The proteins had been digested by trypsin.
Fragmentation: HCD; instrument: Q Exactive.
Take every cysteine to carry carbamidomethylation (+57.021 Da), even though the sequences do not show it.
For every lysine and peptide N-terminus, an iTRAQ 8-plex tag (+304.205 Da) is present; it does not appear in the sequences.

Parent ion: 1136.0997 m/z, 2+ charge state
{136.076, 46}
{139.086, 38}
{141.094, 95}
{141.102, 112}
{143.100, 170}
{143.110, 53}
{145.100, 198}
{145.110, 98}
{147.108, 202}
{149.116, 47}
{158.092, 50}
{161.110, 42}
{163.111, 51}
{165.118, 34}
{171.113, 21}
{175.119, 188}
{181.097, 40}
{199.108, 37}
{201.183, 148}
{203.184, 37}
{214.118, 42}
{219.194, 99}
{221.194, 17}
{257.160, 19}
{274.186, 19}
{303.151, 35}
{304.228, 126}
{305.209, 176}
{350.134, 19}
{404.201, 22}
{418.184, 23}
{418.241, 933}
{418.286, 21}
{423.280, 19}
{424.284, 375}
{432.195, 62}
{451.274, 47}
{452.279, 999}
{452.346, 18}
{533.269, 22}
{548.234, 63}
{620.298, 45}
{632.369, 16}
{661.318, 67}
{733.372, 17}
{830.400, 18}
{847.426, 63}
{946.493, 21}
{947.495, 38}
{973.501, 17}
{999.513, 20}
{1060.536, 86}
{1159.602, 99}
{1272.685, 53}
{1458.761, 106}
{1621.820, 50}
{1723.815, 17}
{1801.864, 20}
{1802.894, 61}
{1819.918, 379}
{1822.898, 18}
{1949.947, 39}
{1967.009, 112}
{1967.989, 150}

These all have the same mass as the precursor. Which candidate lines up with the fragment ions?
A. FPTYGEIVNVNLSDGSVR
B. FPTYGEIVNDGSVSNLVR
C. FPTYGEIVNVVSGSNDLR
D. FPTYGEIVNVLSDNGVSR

FPTYGEIVNVNLSDGSVR, candidate A. Compare the matched b and y ions: 16 for A, 11 for B, 12 for C and 12 for D.

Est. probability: 0.99
Fragment assignments: 452.279 b1, 418.241 y4, 1819.918 y17, 424.284 a1, 175.119 y1, 1458.761 y14, 1159.602 y11, 1060.536 y10, 661.318 internal-PTYGEI, 847.426 y8, 548.234 internal-PTYGE, 1802.894 y17-NH3, 1272.685 y12, 158.092 y1-NH3, 1621.820 y15, 136.076 imm(Y), 620.298 y6, 214.118 internal-VN, 181.097 internal-PT-H2O, 199.108 internal-PT, 533.269 y5, 171.113 internal-PT-CO, 946.493 y9, 999.513 b6, 257.160 y2-NH3, 350.134 internal-YGE, 274.186 y2, 830.400 y8-NH3, 733.372 y7, 632.369 b3-H2O